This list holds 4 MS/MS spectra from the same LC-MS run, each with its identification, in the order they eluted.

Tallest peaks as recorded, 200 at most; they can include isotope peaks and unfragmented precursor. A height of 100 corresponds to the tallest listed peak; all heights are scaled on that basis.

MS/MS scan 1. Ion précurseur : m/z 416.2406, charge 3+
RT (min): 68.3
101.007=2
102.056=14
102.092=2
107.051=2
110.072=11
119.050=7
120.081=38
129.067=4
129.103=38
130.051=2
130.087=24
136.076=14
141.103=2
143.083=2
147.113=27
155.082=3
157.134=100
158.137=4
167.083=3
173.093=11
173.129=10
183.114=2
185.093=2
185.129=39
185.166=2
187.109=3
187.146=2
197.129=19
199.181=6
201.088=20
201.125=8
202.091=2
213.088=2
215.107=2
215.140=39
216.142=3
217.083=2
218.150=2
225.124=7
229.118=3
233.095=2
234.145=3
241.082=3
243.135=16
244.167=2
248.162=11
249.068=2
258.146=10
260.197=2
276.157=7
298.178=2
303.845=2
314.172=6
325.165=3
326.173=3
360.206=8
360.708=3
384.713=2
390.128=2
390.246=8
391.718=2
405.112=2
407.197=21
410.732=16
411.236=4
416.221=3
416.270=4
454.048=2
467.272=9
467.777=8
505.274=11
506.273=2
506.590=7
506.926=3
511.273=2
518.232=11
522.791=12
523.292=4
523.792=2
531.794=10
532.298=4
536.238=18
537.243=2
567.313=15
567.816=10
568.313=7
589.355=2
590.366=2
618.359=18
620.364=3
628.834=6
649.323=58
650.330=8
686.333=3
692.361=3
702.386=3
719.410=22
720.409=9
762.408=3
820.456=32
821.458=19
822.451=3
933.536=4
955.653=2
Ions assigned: y1 = 147.113, y2 = 234.145, y3 = 390.246, y4 = 505.274, y5 = 618.359, y6 = 719.410, y6^2+ = 360.206, y7 = 820.456, y7^2+ = 410.732, y8 = 933.536, y8^2+ = 467.272, y9^2+ = 531.794, y10^2+ = 567.313, b2 = 185.129, b3 = 314.172, y1-18 = 129.103, y1-17 = 130.087, y6-17 = 702.386, y9-18^2+ = 522.791, a2 = 157.134, int. AE-28 = 173.093, int. IT-28 = 187.146, int. IT-18 = 197.129, int. AE = 201.088, int. LD-28 = 201.125, int. IT = 215.140, int. EI-18 = 225.124, int. LD = 229.118, int. EI = 243.135, Imm-E = 102.056, a2 isotope = 158.137, int. AE isotope = 202.091, int. IT isotope = 216.142, y6^2+ isotope = 360.708, y7^2+ isotope = 411.236, y8^2+ isotope = 467.777, y4 isotope = 506.273, y9-18^2+ isotope = 523.292, y9-18^2+ 2nd isotope = 523.792, y9^2+ isotope = 532.298, y10^2+ isotope = 567.816, y10^2+ 2nd isotope = 568.313, y6 isotope = 720.409, y7 isotope = 821.458
First choice: LAEITTLDRSK - 99%
Elemental formula: C53H95N15O19
Calculated monoisotopic mass: 1245.6929 Da
Mass error: +5.7 ppm
Share of listed intensity explained: 64%
Backbone bonds with an ion: 10 of 10
From protein: Endoplasmic reticulum resident protein 44 (ERP44, Q9BS26)
Taxon: Homo sapiens
Order taken from the database: none

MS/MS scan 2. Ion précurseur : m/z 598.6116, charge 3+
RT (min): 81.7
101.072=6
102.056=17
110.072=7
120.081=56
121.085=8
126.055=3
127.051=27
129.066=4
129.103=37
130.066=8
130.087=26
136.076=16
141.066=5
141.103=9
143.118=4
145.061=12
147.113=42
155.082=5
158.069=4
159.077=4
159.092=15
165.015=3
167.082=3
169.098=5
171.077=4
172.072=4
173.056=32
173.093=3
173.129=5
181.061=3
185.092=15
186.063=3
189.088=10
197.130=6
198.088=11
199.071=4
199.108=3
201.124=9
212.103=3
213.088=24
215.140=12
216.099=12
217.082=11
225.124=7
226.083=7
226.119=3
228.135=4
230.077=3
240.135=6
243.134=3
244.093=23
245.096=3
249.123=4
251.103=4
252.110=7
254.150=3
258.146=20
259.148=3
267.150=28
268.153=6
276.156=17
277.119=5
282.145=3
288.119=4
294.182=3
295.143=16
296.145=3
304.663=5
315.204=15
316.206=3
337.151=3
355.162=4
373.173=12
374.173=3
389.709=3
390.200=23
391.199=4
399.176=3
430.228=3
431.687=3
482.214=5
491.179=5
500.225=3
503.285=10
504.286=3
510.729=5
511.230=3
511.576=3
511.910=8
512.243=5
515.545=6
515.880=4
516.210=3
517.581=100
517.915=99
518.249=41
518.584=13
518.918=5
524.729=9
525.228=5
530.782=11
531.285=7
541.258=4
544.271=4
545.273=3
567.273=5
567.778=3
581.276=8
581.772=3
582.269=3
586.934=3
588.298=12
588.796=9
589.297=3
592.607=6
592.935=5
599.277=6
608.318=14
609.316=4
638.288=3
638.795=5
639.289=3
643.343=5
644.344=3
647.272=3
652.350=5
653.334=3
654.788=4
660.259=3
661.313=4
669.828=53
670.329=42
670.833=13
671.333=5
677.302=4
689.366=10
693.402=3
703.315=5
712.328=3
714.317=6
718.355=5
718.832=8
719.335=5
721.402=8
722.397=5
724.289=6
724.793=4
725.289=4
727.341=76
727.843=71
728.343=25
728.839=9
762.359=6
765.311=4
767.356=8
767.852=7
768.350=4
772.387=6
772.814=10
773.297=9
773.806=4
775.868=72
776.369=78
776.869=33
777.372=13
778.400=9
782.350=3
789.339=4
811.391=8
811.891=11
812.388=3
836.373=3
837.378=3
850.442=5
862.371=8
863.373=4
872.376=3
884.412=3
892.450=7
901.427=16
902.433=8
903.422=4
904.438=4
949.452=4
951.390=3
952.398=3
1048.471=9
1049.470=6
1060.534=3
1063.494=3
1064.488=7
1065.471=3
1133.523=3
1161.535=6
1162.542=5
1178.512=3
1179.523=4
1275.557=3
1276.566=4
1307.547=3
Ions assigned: y1 = 147.113, y2 = 276.156, y3 = 390.200, y4 = 503.285, y5 = 689.366, y8^2+ = 530.782, y9^2+ = 588.298, y10^2+ = 669.828, y11^2+ = 727.341, y12^2+ = 775.868, y12^3+ = 517.581, y13^2+ = 811.391, y13^3+ = 541.258, b2 = 173.056, b3 = 244.093, y1-18 = 129.103, y1-17 = 130.087, y2-18 = 258.146, y3-17 = 373.173, y10-17^2+ = 661.313, y11-17^2+ = 718.832, y12-17^2+ = 767.356, b3-18 = 226.083, a2 = 145.061, a3 = 216.099, prec-18^3+ = 592.607, int. PDYD = 491.179, Imm-Q = 101.072, Imm-E = 102.056, Imm-Y = 136.076, Imm-W = 159.092, b3 isotope = 245.096, y2-18 isotope = 259.148, y3-17 isotope = 374.173, y3 isotope = 391.199, y4 isotope = 504.286, y12^3+ isotope = 517.915, y12^3+ 2nd isotope = 518.249, y12^3+ 3rd isotope = 518.584, y8^2+ isotope = 531.285, y9^2+ isotope = 588.796, y9^2+ 2nd isotope = 589.297, y10^2+ isotope = 670.329, y10^2+ 2nd isotope = 670.833, y10^2+ 3rd isotope = 671.333, y11-17^2+ isotope = 719.335, y11^2+ isotope = 727.843, y11^2+ 2nd isotope = 728.343, y11^2+ 3rd isotope = 728.839, y12-17^2+ isotope = 767.852, y12-17^2+ 2nd isotope = 768.350, y12^2+ isotope = 776.369, y12^2+ 2nd isotope = 776.869, y12^2+ 3rd isotope = 777.372, y13^2+ isotope = 811.891, y13^2+ 2nd isotope = 812.388
First choice: GDAPDYDRSQWLNEK - 99%
Elemental formula: C77H112N22O28
Calculated monoisotopic mass: 1792.8016 Da
Mass error: +6.3 ppm
Share of listed intensity explained: 59%
Backbone bonds with an ion: 11 of 14
Order taken from the database: G1-D2, R8-Q10

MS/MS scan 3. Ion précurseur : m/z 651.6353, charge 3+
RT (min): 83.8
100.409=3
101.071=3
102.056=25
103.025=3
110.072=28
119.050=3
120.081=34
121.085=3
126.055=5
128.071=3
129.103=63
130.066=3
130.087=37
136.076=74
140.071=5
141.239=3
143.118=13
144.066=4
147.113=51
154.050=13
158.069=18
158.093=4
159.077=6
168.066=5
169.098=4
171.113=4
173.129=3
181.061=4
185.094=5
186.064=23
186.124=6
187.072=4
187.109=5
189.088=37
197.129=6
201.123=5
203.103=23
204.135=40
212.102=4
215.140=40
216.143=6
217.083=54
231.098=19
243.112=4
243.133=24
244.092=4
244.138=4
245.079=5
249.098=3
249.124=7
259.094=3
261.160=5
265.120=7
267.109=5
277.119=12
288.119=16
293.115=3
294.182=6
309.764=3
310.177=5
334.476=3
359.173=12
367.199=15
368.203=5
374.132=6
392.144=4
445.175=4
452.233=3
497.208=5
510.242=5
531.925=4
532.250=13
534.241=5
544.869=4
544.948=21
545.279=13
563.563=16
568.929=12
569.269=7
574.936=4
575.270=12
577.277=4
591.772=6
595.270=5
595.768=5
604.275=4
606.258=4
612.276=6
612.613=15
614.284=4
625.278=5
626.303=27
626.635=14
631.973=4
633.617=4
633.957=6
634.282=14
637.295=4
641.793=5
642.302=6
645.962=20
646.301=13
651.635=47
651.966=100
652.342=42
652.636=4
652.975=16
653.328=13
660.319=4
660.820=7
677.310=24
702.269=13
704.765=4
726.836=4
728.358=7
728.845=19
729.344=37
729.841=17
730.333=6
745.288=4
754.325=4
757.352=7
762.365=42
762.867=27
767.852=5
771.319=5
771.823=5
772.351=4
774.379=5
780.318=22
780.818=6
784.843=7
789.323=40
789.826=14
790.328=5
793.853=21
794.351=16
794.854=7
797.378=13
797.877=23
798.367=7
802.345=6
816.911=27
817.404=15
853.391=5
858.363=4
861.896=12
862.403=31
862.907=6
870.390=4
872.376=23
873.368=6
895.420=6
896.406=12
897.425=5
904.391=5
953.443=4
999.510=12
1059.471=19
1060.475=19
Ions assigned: y1 = 147.113, y2 = 204.135, y3 = 367.199, y5 = 625.278, y6 = 772.351, y10^2+ = 660.319, y11^2+ = 728.845, y12^2+ = 797.378, y12^3+ = 531.925, y13^2+ = 861.896, y13^3+ = 574.936, b2 = 231.098, b4 = 497.208, b7^2+ = 452.233, b12^2+ = 793.853, y1-18 = 129.103, y1-17 = 130.087, y2-18 = 186.124, y2-17 = 187.109, y9-17^2+ = 595.270, y13-17^2+ = 853.391, b12-18^2+ = 784.843, a2 = 203.103, prec-17^3+ = 645.962, prec^3+ = 651.635, Imm-E = 102.056, Imm-H = 110.072, Imm-F = 120.081, Imm-Y = 136.076, Imm-F isotope = 121.085, y3 isotope = 368.203, y9-17^2+ isotope = 595.768, prec-17^3+ isotope = 646.301, prec^3+ isotope = 651.966, b12^2+ isotope = 794.351, b12^2+ 2nd isotope = 794.854, y12^2+ isotope = 797.877
First choice: TEEHHLRDYFEQ[Deamidated]YGK - 99%
Elemental formula: C87H121N23O29
Calculated monoisotopic mass: 1951.8701 Da
Mass error: +7.2 ppm
Share of listed intensity explained: 38%
Backbone bonds with an ion: 10 of 14
Order taken from the database: T1-E2, L6-R7, D8-Y9, E11-Q12

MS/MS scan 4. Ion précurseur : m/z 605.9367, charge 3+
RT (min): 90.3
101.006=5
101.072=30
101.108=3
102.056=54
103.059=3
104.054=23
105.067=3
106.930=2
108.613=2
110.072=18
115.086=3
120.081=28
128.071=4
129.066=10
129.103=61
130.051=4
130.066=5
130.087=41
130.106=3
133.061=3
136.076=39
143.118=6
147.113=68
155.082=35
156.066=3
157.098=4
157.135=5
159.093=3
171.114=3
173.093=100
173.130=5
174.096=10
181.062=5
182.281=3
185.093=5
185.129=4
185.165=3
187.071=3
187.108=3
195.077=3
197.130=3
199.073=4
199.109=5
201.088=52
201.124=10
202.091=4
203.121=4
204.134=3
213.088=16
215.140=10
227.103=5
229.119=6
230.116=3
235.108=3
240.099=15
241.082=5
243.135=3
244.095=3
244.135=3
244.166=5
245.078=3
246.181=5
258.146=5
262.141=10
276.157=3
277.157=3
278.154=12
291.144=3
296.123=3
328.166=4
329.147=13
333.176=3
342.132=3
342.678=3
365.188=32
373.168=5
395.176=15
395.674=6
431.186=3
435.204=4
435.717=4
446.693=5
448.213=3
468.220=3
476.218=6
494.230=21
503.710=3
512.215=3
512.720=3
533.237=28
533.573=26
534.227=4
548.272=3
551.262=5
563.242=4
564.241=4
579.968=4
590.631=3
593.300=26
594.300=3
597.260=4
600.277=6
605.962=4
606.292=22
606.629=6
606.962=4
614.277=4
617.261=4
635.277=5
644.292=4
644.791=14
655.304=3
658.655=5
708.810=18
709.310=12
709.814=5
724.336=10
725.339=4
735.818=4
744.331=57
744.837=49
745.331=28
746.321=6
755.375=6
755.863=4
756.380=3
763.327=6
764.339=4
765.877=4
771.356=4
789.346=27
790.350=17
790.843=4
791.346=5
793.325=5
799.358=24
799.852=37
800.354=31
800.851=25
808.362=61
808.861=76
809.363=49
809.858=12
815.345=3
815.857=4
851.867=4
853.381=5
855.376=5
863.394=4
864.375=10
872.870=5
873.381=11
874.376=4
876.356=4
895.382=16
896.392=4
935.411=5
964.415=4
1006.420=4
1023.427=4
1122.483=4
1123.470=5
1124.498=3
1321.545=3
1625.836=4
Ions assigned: y1 = 147.113, y2 = 278.154, y3 = 365.188, y4 = 494.230, y5 = 593.300, y6 = 724.336, y7 = 853.381, y10^2+ = 644.292, y11^2+ = 708.810, y12^2+ = 744.331, y13^2+ = 808.362, b2 = 201.088, b3 = 329.147, y1-18 = 129.103, y1-17 = 130.087, y4-18 = 476.218, y12-17^2+ = 735.818, y13-18^2+ = 799.358, y13-17^2+ = 799.852, y14-17^2+ = 864.375, a2 = 173.093, int. VE-28 = 201.124, int. VE = 229.119, int. DE = 245.078, int. ERYD = 564.241, Imm-Q = 101.072, Imm-K = 101.108, Imm-E = 102.056, Imm-M = 104.054, Imm-Y = 136.076, Imm-E isotope = 103.059, a2 isotope = 174.096, b2 isotope = 202.091, y5 isotope = 594.300, y11^2+ isotope = 709.310, y11^2+ 2nd isotope = 709.814, y6 isotope = 725.339, y12^2+ isotope = 744.837, y12^2+ 2nd isotope = 745.331, y13-17^2+ isotope = 800.354, y13-17^2+ 2nd isotope = 800.851, y13^2+ isotope = 808.861, y13^2+ 2nd isotope = 809.363, y13^2+ 3rd isotope = 809.858
First choice: AEQAERYDEMVESMK - 99%
Elemental formula: C74H118N20O29S2
Calculated monoisotopic mass: 1814.7815 Da
Mass error: +3.7 ppm
Share of listed intensity explained: 61%
Backbone bonds with an ion: 11 of 14
From protein: 14-3-3 protein epsilon (YWHAE, P62258)
Taxon: Homo sapiens
Order taken from the database: A1-E2, R6-D8

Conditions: The sample under study is from Homo sapiens. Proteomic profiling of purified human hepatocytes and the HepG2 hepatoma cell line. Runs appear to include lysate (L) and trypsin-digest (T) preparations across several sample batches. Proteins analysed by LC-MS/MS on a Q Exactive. Experimental condition: method: Q Exactive, LC-MS/MS. Fragmentation was done with HCD.